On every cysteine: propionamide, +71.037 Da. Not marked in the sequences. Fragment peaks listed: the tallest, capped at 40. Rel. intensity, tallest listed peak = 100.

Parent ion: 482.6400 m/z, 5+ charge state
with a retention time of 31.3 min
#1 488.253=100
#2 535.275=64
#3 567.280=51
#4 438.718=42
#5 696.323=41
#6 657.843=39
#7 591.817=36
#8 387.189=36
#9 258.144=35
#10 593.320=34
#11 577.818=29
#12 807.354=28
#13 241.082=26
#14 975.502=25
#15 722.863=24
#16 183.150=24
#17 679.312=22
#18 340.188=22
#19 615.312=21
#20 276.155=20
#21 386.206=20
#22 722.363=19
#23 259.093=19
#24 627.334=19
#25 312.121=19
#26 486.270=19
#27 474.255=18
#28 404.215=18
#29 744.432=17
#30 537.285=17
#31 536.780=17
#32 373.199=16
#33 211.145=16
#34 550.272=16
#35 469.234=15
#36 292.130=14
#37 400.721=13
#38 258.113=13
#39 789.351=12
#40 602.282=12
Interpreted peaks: 276.155 -> y2 +EK; 404.215 -> y3 +Q; 567.280 -> y4 +Y; 696.323 -> y5 +E; 537.285 -> b4; 373.199 -> b6++ +HA; 438.718 -> b7++ +M; 975.502 -> b8 +V; 488.253 -> b8++; 536.780 -> b9++ +P; 593.320 -> b10++ +L; 657.843 -> b11++ +E; 722.363 -> b12++ +E; 258.144 -> y2-H2O; 386.206 -> y3-H2O; 387.189 -> y3-NH3; 807.354 -> y6-NH3; 183.150 -> PL-CO internal; 211.145 -> PL internal; 241.082 -> EE-H2O internal; 259.093 -> EE internal; 292.130 -> YQ internal; 340.188 -> PLE internal; 469.234 -> PLEE internal; 722.863 -> b12++ iso1
Shortlist:
1. KHRDHAMVPLEEAAQEYQEK, high, 99%
Theoretical neutral mass: 2408.1543 Da
Error: +3.9 ppm
Explained intensity: 68%
Bond coverage: 12 of 19
Source protein: E3 ubiquitin-protein ligase TRIM21 (TRIM21, P19474)
Observed mass: 2408.164 Da

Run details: Sampled organism(s): Homo sapiens. The sample: material: primary hepatic stellate cells; treatment: vehicle (PBS); time: 2 h; extract: anti-His tag co-immunoprecipitation. enzyme=trypsin. Instrument: Orbitrap Fusion (fragmentation by HCD).